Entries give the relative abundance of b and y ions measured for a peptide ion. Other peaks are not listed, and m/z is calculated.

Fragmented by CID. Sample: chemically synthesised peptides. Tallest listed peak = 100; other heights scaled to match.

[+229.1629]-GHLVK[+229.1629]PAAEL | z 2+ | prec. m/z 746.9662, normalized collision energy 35
287.192 9 b(1)
332.182 2 y(3)
424.251 19 b(2)
429.268 1 y(6)^2
478.803 1 y(7)^2
497.334 80 b(5)^2
500.271 16 y(5)
535.345 14 y(8)^2
537.335 30 b(3)
545.860 3 b(6)^2
581.379 38 b(7)^2
603.874 9 y(9)^2
616.898 51 b(8)^2
636.403 29 b(4)
681.419 100 b(9)^2
857.529 28 y(6)
956.598 21 y(7)
993.661 22 b(5)
1069.682 9 y(8)
1206.741 9 y(9)

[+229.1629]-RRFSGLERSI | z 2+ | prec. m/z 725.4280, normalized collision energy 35
375.235 31 y(3)
386.271 19 b(1)
473.793 1 b(6)^2
504.278 2 y(4)
532.796 8 y(9)^2
538.314 19 b(7)^2
542.372 14 b(2)
616.365 100 b(8)^2
659.881 99 b(9)^2
674.383 18 y(6)
689.441 15 b(3)
761.415 6 y(7)
833.494 2 b(5)
908.484 19 y(8)
946.578 10 b(6)
1064.585 24 y(9)
1075.621 29 b(7)

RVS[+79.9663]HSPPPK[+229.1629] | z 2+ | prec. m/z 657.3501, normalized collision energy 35
256.177 4 b(2)
324.137 5 b(5)^2
334.221 1 y(4)^2
372.663 10 b(6)^2
376.276 100 y(1)
377.737 17 y(5)^2
421.189 4 b(7)^2
423.175 4 b(3)
446.266 11 y(6)^2
469.716 19 b(8)^2
473.328 68 y(2)
529.765 28 y(7)^2
560.234 63 b(4)
570.381 100 y(3)
579.299 32 y(8)^2
647.266 87 b(5)
667.434 9 y(4)
744.319 17 b(6)
754.466 75 y(5)
841.372 22 b(7)
938.424 19 b(8)
1058.523 9 y(7)
1157.592 33 y(8)

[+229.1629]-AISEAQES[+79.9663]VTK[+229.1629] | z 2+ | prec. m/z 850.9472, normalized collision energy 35
301.207 18 b(1)
376.276 46 y(1)
414.291 22 b(2)
436.720 2 y(5)^2
477.323 30 y(2)
500.749 1 y(6)^2
501.323 10 b(3)
536.268 2 y(7)^2
576.392 36 y(3)
600.789 4 y(8)^2
630.366 39 b(4)
644.305 3 y(9)^2
700.847 14 y(10)^2
701.403 21 b(5)
743.390 19 y(4)
829.462 100 b(6)
958.504 37 b(7)
1000.491 4 y(6)
1071.528 20 y(7)
1125.503 4 b(8)
1200.571 2 y(8)
1224.571 1 b(9)
1287.603 13 y(9)
1325.619 7 b(10)
1400.687 7 y(10)

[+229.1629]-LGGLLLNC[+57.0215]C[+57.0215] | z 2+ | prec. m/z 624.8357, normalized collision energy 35
179.048 1 y(1)
339.079 27 y(2)
343.254 30 b(1)
400.276 5 b(2)
453.122 62 y(3)
457.297 4 b(3)
566.206 34 y(4)
570.381 43 b(4)
679.290 16 y(5)
683.465 52 b(5)
792.374 3 y(6)
796.549 100 b(6)
849.396 1 y(7)
906.417 8 y(8)
910.592 47 b(7)
1070.623 20 b(8)

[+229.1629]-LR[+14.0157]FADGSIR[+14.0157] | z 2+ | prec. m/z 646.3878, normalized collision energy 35
189.135 4 y(1)
302.219 1 y(2)
343.254 3 b(1)
390.206 2 y(7)^2
423.755 11 b(5)^2
446.272 88 y(4)
475.264 1 y(8)^2
495.782 4 b(7)^2
513.371 3 b(2)
552.324 8 b(8)^2
561.299 9 y(5)
632.336 5 y(6)
731.477 9 b(4)
779.405 4 y(7)
846.503 100 b(5)
990.557 3 b(7)
1103.641 12 b(8)

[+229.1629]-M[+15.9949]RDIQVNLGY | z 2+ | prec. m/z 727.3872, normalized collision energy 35
239.103 2 y(2)
352.187 6 y(3)
377.206 1 b(1)
445.242 9 b(5)^2
466.230 6 y(4)
494.776 13 b(6)^2
533.307 2 b(2)
551.797 100 b(7)^2
565.298 6 y(5)
608.339 99 b(8)^2
636.850 60 b(9)^2
648.334 48 b(3)
693.357 5 y(6)
761.418 9 b(4)
806.441 26 y(7)
889.476 11 b(5)
988.545 18 b(6)
1077.569 3 y(9)
1102.588 9 b(7)
1215.672 2 b(8)
1272.693 1 b(9)

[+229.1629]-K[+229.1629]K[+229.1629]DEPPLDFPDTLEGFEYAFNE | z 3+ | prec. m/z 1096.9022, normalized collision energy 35
409.172 1 y(3)
530.360 23 b(3)^2
587.428 3 b(1)
594.881 15 b(4)^2
748.476 5 b(7)^2
772.315 13 y(6)
805.990 100 b(8)^2
879.524 44 b(9)^2
919.383 3 y(7)
928.050 9 b(10)^2
944.686 3 b(2)
976.405 5 y(8)
985.564 34 b(11)^2
1036.088 5 b(12)^2
1059.713 15 b(3)
1157.151 30 b(14)^2
1185.662 6 b(15)^2
1188.755 5 b(4)
1218.531 2 y(10)
1259.196 30 b(16)^2
1285.808 2 b(5)
1319.579 1 y(11)
1323.717 46 b(17)^2
1405.249 9 b(18)^2
1440.767 45 b(19)^2
1514.302 4 b(20)^2
1531.659 8 y(13)
1610.972 3 b(8)
1678.727 8 y(14)
1758.041 4 b(9)

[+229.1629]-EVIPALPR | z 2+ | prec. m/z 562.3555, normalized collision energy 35
175.119 8 y(1)
272.172 15 y(2)
359.213 59 b(1)
385.256 4 y(3)
456.293 4 y(4)
458.281 75 b(2)
553.346 100 y(5)
571.365 86 b(3)
666.430 41 y(6)
668.418 5 b(4)
739.455 66 b(5)
765.498 76 y(7)
852.539 85 b(6)
949.592 7 b(7)

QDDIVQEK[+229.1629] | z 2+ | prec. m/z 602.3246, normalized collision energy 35
244.093 3 b(2)
359.120 11 b(3)
366.726 4 y(4)^2
376.276 61 y(1)
423.268 1 y(5)^2
472.204 17 b(4)
480.782 1 y(6)^2
505.318 49 y(2)
538.295 3 y(7)^2
571.272 30 b(5)
633.377 100 y(3)
699.331 11 b(6)
732.445 56 y(4)
828.373 11 b(7)
845.529 7 y(5)
960.556 8 y(6)

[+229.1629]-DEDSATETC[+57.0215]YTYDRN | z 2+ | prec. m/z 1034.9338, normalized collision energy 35
289.162 1 y(2)
345.197 13 b(1)
404.189 1 y(3)
474.240 13 b(2)
567.252 2 y(4)
589.267 100 b(3)
668.300 5 y(5)
676.299 12 b(4)
747.336 13 b(5)
831.363 8 y(6)
848.383 11 b(6)
968.907 26 b(14)^2
977.426 86 b(7)
991.394 8 y(7)
1078.474 9 b(8)
1092.442 22 y(8)
1221.484 8 y(9)
1238.504 9 b(9)
1322.532 11 y(10)
1393.569 6 y(11)
1401.568 9 b(10)
1480.601 58 y(12)
1502.615 5 b(11)
1595.628 7 y(13)
1665.679 3 b(12)
1724.670 7 y(14)
1780.706 27 b(13)